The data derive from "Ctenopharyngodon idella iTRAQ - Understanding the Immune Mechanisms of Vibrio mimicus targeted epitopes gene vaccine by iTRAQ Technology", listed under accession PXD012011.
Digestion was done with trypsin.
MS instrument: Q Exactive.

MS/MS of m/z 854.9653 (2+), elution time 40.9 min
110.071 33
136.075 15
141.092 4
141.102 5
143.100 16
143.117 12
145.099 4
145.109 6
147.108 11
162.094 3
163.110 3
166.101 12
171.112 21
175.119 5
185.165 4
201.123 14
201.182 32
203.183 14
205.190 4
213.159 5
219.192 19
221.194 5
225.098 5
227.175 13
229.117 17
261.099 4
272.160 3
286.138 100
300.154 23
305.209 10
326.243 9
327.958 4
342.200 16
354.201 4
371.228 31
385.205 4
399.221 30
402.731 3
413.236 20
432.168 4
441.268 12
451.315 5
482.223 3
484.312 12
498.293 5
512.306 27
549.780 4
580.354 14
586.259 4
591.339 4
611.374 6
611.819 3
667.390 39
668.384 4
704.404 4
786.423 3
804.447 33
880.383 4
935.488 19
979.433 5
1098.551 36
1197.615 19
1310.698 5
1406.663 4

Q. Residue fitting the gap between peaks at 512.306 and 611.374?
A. The step is 99.068; valine (V) has residue mass 99.068 and matches it.

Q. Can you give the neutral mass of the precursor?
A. Mass (neutral) 1707.916 Da, computed as (m/z − 1.00728) × 2.

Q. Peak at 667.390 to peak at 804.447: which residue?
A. The spacing of 137.057 matches histidine (H), whose residue mass is 137.059.

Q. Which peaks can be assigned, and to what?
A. 580.354 (y2 +K(+304.21)E) | 667.390 (y3 +S) | 804.447 (y4 +H) | 935.488 (y5 +M) | 1098.551 (y6 +Y) | 549.780 (y6(2+)) | 1197.615 (y7 +V) | 1310.698 (y8 +L) | 171.112 (b2 +VA) | 286.138 (b3 +D) | 399.221 (b4 +L) | 512.306 (b5 +L) | 611.374 (b6 +V) | 143.117 (a2) | 371.228 (a4) | 484.312 (a5) | 185.165 (int. LV-CO) | 201.123 (int. DL-CO) | 213.159 (int. LV) | 225.098 (int. HS) | 227.175 (int. LL) | 229.117 (int. DL) | 300.154 (int. ADL) | 326.243 (int. LLV) | 342.200 (int. DLL) | 413.236 (int. ADLL) | 432.168 (int. YMH) | 441.268 (int. DLLV) | 110.071 (immonium H) | 136.075 (immonium Y) | 305.209 (tag ion)

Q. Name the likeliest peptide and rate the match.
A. VADLLVYMHSK(+304.21)E, probability 0.99